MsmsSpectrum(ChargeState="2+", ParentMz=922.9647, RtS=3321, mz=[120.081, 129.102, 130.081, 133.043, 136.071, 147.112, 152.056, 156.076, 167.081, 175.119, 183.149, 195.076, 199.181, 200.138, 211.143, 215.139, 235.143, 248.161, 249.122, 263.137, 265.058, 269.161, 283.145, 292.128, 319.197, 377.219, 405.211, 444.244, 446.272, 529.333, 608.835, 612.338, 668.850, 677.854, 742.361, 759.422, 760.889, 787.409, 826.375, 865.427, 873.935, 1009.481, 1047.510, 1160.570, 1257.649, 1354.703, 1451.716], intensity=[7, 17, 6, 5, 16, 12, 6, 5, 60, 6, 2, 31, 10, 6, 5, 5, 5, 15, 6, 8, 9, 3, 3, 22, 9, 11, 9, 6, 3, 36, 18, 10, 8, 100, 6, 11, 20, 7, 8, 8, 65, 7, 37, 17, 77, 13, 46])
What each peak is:
- y12++, 677.85
- y11, 1257.65
- y9, 1047.51
- y5, 529.33
- y14-H3PO4++, 760.89
- y1-H2O, 129.10
- y2, 248.16
- y12, 1354.70
- y1, 147.11
- y7, 759.42
- a2, 199.18
- int. PS(ph), 265.06
- y3, 319.20
- y12-H2O++, 668.85
- y8++, 444.24
- immonium C(cam), 133.04
- int. IP, 211.14
- int. IP-CO, 183.15
First choice: LIPS(ph)PPIC(cam)QTEPLATK (99%)
Mods: phosphorylation on S4 and carbamidomethylation on C8
Elemental formula: C79H134N19O27PS
Monoisotopic mass: 1843.9155 Da
Error: -0.3 ppm
Cleavages seen: 9 of 15
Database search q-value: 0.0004
Species: Homo sapiens
Neutral mass: 1843.915 Da
Peptide ends: one end was not made by the enzyme

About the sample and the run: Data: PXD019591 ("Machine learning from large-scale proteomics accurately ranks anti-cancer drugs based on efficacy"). Species sampled: Homo sapiens. Sample conditions: material: cancer cell line. The sample was digested using trypsin. Analysis was carried out on Q Exactive Plus.